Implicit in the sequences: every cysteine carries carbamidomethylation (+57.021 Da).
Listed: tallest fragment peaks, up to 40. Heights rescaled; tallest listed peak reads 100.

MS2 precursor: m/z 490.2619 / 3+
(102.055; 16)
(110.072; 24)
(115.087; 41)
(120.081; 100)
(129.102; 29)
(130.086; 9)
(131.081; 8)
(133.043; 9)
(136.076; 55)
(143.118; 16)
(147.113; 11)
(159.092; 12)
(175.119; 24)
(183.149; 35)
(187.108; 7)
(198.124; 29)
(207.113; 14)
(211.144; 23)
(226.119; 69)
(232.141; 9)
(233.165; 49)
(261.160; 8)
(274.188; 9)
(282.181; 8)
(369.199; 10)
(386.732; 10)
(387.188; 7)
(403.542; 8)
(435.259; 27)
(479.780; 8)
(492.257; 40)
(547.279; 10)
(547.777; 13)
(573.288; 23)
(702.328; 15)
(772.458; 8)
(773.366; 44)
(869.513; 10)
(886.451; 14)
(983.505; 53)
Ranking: {"LFPQPLAEGFHGR": "confident"}
Mods: none
Formula: C69H101N19O17
Calculated mass: 1467.7623 Da
Mass error: +1.1 ppm
Matched intensity: 69%
Protein: Uncharacterized protein (MXAN_0910, Q1DDV2)
Protein's organism: Myxococcus xanthus
Observed mass: 1467.764 Da
Peaks accounted for: 175.12: y(1), 232.14: y(2), 369.20: y(3), 573.29: y(5), 702.33: y(6), 773.37: y(7), 387.19: y(7)^2, 886.45: y(8), 983.51: y(9), 492.26: y(9)^2, 403.54: y(11)^3, 261.16: b(2), 547.28: y(10)-18^2, 547.78: y(10)-17^2, 233.17: a(2), 183.15: internal PL-28, 198.12: internal PQ-28, 211.14: internal PL, 226.12: internal PQ, 282.18: internal PLA, 102.06: Imm-E, 110.07: Imm-H, 120.08: Imm-F

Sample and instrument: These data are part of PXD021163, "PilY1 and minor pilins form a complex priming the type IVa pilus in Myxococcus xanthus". Origin (species): Myxococcus xanthus DK 1622. Sample conditions: strain: DK1622 derivative. Enzymatic digestion was performed using trypsin. What were the spectra measured on? Q Exactive.